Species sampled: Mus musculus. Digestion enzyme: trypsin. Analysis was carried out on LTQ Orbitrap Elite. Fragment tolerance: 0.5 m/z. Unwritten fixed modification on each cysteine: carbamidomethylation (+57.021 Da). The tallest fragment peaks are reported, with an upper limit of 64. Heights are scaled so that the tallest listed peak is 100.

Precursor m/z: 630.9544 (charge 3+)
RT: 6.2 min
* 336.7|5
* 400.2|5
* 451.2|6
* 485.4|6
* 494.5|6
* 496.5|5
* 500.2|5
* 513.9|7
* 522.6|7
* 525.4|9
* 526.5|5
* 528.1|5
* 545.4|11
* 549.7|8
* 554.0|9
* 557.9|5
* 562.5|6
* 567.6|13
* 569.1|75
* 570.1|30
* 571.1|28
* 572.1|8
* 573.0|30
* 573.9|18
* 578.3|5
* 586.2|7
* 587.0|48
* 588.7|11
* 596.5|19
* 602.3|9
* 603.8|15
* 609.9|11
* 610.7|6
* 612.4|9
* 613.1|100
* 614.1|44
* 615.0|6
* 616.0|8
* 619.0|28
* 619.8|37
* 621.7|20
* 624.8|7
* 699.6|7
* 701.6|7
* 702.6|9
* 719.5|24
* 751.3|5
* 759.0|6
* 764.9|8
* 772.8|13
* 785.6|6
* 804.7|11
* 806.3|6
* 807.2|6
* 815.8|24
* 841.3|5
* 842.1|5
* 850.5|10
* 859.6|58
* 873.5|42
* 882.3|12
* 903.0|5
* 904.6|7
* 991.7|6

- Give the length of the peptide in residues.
  20 residues long.

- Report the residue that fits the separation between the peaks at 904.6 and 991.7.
  A residue mass of 87.0, that of serine (S), matches the observed gap of 87.1.

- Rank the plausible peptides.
  SSSSGRHGSGSGQSSGFGHK
Estimated confidence: 0.99

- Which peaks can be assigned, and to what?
  545.4 y5
719.5 y7
904.6 y9
991.7 y10
815.8 y17++
573.0 y18+++
602.3 y19+++
494.5 b11++
587.0 b13++
702.6 b16++
804.7 b18++